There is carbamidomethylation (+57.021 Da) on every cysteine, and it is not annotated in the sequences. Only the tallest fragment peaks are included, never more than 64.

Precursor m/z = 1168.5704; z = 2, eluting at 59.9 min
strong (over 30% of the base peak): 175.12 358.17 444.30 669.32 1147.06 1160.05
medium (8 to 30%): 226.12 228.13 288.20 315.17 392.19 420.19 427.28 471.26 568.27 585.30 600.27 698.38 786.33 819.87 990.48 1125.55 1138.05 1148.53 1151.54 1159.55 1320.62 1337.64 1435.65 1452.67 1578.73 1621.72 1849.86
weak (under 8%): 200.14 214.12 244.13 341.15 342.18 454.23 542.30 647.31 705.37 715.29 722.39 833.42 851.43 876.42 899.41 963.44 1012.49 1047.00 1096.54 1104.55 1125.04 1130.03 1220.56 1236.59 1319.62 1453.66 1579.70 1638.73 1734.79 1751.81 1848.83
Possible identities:
- (+43.01)-TVNLNLWDTAGQEEYDRLR 0.99
PTMs: carbamylation on the N-terminus
Elemental formula: C100H154N30O35
Precursor mass error: +3.0 ppm
Intensity explained: 70%
Protein match: Rho-related GTP-binding protein RhoG (RHOG, P84095)
Organism: Homo sapiens
Residues the ladder does not order: A10-E13, Y15-D16
Peak annotations: 175.12 y1; 200.14 int(NL-CO); 214.12 int(VN); 226.12 b2-H2O; 228.13 int(NL); 244.13 b2; 288.20 y2; 341.15 b3-NH3; 342.18 int(NLN); 358.17 b3; 427.28 y3-NH3; 444.30 y3; 454.23 b4-NH3; 471.26 b4; 542.30 y4-NH3; 568.27 b5-NH3; 585.30 b5; 669.32 y11^2; 698.38 b6; 705.37 y5-NH3; 722.39 y5; 819.87 y13^2; 833.42 y6-H2O; 851.43 y6; 876.42 y14^2; 963.44 y7-NH3; 1047.00 y17^2; 1096.54 y18^2; 1148.53 y9-NH3; 1159.55 parent-H2O^2; 1160.05 parent-NH3^2; 1236.59 y10; 1319.62 y11-H2O; 1320.62 y11-NH3; 1337.64 y11; 1435.65 y12-NH3; 1452.67 y12; 1621.72 y13-NH3; 1638.73 y13; 1734.79 y14-NH3; 1751.81 y14; 1848.83 y15-NH3

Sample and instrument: Source species: Homo sapiens. Experimental condition: clinical group: histologically normal; time: fetal; material: testis; extract: basic reversed-phase peptide fractionation; method: basic reversed-phase fractionation, LTQ Orbitrap Elite; fraction: 09. Protease: trypsin. How were the ions fragmented? By HCD.